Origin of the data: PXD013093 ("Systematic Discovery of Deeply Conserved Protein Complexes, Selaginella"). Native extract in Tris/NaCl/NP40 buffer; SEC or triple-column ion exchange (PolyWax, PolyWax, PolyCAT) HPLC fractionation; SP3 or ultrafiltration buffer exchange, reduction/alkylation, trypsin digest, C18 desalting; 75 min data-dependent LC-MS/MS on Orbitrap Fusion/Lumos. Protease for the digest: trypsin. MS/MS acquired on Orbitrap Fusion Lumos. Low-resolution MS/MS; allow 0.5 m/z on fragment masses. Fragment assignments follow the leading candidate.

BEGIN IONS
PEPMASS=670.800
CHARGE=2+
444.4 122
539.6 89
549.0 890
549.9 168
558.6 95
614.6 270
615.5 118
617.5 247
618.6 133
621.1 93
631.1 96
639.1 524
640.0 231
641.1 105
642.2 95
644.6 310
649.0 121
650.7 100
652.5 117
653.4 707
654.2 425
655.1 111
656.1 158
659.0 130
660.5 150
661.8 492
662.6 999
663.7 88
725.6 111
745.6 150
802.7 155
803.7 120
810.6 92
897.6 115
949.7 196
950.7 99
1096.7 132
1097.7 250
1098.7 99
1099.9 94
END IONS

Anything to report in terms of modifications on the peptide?
Yes, report oxidation on M3 and oxidation on M4.

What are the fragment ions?
  444.4 y4
  644.6 y6 +AE
  745.6 y7 +T
  802.7 y8 +G
  949.7 y9 +M[+15.9949]
  1096.7 y10 +M[+15.9949]
  549.0 y10(2+)
  614.6 y11(2+) +M
  539.6 b4
  897.6 b8
  1097.7 b10 +EA
  661.8 precursor-H2O(2+)
  950.7 y9+i
  1098.7 b10+i

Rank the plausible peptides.
LMM[+15.9949]M[+15.9949]GTAEEAPK - confident, 98%

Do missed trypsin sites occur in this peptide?
Missed cleavages: none.

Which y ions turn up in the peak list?
y4, y6, y7, y8, y9, y10 and y11.

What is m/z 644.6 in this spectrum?
The ion observed at m/z 644.6 is y6. It represents the last 6 residues (AEEAPK), charge 1+.

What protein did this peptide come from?
Ubiquitin carboxyl-terminal hydrolase (SELMODRAFT_184724, D8T226), residues 70 to 81 (other genes whose proteins hold it: 1).